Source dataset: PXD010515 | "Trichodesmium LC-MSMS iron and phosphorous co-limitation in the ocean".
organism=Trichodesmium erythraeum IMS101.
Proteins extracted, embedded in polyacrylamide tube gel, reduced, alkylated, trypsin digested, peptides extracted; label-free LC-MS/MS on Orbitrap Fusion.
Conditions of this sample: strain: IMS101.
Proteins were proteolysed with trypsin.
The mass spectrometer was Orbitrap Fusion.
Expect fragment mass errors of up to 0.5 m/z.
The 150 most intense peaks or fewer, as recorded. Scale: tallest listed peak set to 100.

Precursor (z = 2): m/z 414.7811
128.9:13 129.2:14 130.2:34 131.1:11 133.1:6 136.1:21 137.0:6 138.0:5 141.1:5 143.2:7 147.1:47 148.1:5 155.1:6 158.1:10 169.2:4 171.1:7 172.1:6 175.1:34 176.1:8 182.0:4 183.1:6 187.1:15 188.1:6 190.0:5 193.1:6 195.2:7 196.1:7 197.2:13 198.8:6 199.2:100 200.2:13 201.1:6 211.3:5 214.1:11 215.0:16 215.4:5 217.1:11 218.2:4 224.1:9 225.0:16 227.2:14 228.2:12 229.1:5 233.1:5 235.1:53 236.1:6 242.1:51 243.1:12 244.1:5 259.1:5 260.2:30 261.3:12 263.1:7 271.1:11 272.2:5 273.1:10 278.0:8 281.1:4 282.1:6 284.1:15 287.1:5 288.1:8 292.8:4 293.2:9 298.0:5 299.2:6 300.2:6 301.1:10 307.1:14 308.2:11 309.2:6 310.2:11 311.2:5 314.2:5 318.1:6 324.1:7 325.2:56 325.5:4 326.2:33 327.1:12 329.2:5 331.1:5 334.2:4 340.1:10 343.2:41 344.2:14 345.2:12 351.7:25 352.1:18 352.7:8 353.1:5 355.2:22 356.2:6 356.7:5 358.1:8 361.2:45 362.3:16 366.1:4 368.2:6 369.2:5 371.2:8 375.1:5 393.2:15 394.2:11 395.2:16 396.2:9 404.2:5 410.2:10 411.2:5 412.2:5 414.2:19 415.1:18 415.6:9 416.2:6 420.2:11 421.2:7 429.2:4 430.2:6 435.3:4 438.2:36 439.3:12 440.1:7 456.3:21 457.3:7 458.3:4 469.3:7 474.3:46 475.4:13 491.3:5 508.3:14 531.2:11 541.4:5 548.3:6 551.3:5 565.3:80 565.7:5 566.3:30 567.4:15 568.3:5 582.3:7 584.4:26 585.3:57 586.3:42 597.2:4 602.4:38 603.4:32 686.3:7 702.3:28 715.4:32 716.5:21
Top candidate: LLQLTIK
Probability correct: 70%
Lower-ranked matches: LIGATILK 15%
Ion assignments, taking the likeliest candidate: 147.1 -> y_1 | 199.2 -> a_2 | 227.2 -> b_2 | 242.1 -> y_2-H2O | 260.2 -> y_2 | 355.2 -> b_3 | 356.2 -> b_3 isotope | 361.2 -> y_3 | 362.3 -> y_3 isotope | 456.3 -> y_4-H2O | 474.3 -> y_4 | 475.4 -> y_4 isotope | 551.3 -> b_5-H2O | 584.4 -> y_5-H2O | 602.4 -> y_5 | 715.4 -> y_6